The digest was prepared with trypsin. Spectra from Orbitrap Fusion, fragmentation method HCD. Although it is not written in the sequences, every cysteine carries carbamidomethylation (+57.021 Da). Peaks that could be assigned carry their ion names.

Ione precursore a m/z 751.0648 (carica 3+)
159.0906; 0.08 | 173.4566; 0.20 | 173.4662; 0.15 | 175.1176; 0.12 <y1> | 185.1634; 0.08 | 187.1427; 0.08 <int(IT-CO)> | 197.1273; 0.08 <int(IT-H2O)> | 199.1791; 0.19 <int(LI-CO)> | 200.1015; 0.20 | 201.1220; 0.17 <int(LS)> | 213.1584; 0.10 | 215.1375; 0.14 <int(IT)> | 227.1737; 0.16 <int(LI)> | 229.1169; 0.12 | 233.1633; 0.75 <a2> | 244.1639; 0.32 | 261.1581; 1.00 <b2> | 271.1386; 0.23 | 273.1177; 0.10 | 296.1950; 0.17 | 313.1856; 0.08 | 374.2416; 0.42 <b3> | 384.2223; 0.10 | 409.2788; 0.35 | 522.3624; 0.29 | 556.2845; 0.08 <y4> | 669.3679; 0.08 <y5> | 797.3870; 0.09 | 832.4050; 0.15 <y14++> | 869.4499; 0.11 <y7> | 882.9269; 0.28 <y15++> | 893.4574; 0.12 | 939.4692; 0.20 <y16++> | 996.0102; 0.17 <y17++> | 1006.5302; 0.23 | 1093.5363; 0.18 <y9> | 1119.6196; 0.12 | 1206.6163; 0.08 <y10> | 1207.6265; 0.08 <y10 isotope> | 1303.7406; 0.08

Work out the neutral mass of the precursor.
2250.173 Da = 3 × (m/z − 1.00728).

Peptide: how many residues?
A total of 19 residues.

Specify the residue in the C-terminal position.
It is arginine (R).

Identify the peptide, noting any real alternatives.
IFLITAEQELSHAELFFSR
Estimated confidence: very strong
Lower-ranked matches: n/a

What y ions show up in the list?
y1, y4, y5, y7, y9, y10, y14, y15, y16 and y17.